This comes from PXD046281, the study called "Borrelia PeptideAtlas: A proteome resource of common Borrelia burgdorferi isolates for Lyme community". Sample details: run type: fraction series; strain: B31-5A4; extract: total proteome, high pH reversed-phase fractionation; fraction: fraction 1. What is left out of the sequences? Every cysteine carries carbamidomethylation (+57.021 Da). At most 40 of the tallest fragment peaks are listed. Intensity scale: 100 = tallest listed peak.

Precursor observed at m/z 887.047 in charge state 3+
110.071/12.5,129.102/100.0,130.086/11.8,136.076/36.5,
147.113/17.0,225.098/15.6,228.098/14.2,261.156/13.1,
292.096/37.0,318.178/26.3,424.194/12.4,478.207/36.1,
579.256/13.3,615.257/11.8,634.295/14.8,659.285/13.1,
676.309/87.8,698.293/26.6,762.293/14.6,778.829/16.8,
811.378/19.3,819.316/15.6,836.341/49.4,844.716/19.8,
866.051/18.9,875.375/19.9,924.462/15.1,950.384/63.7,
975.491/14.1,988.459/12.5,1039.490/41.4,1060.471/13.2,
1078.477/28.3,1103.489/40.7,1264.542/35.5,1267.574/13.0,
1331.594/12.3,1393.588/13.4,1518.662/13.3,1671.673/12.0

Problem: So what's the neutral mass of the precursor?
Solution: 2658.119 Da = 3 × (m/z − 1.00728).

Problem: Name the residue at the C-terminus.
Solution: Residue: lysine (K).

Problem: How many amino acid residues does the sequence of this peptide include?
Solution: A total of 23 residues.

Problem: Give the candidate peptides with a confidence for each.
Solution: SGM(ox)VSHM(ox)IIDYEGEKNCPTCGNK
Reliability: 0.99

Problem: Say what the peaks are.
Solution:
  110.071 imm. H
  129.102 y1-H2O+
  130.086 y1-NH3+
  136.076 imm. Y
  147.113 y1+
  225.098 int(SH)
  228.098 b3-CH4SO+
  261.156 y2+
  292.096 b3+
  318.178 y3+
  579.256 y5+
  615.257 b6+
  659.285 y6-NH3+
  676.309 y6+
  698.293 b7-CH4SO+
  762.293 b7+
  778.829 y13++
  811.378 b8-CH4SO+
  819.316 y7-NH3+
  836.341 y7+
  875.375 b8+
  924.462 b9-CH4SO+
  950.384 y8+
  988.459 b9+
  1039.490 b10-CH4SO+
  1060.471 y9-H2O+
  1078.477 y9+
  1103.489 b10+
  1264.542 y11+
  1331.594 b12-CH4SO+
  1393.588 y12+
  1671.673 y14+